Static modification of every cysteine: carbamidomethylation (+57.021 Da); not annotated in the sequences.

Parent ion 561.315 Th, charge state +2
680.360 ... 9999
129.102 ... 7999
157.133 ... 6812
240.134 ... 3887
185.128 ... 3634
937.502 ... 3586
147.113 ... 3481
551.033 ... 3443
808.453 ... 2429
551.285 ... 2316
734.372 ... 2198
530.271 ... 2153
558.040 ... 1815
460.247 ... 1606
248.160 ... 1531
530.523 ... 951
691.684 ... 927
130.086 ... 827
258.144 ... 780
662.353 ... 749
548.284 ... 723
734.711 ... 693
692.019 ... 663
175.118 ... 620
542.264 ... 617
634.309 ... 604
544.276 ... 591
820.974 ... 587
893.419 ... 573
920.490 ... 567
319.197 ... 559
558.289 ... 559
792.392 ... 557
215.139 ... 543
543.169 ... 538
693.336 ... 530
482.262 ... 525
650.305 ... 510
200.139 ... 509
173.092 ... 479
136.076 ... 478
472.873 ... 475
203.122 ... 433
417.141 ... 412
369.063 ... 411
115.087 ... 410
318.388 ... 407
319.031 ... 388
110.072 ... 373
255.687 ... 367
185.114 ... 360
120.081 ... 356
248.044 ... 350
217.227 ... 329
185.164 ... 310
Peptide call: AIEKPTYATK, probability 0.99
Mods: none
Chemical formula: C51H84N12O16
Calculated monoisotopic mass: 1120.6128 Da
Cleavages seen: 7 of 9
Protein: Actin-related protein 3 (ACTR3, P61158)
Species: Homo sapiens
Precursor neutral mass: 1120.615 Da
Residues the ladder does not order: A1-I2, P5-T6
What each peak is: {"129.10": "y1-H2O", "130.09": "y1-NH3", "136.08": "immonium Y", "147.11": "y1", "157.13": "a2", "173.09": "internal-AT", "185.13": "b2", "240.13": "internal-EK-H2O", "248.16": "y2", "258.14": "internal-EK", "319.20": "y3", "460.25": "y8-H2O++", "482.26": "y4", "662.35": "y6-H2O", "680.36": "y6", "808.45": "y7", "937.50": "y8"}

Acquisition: The sample comes from Homo sapiens. Precursors were fragmented using HCD.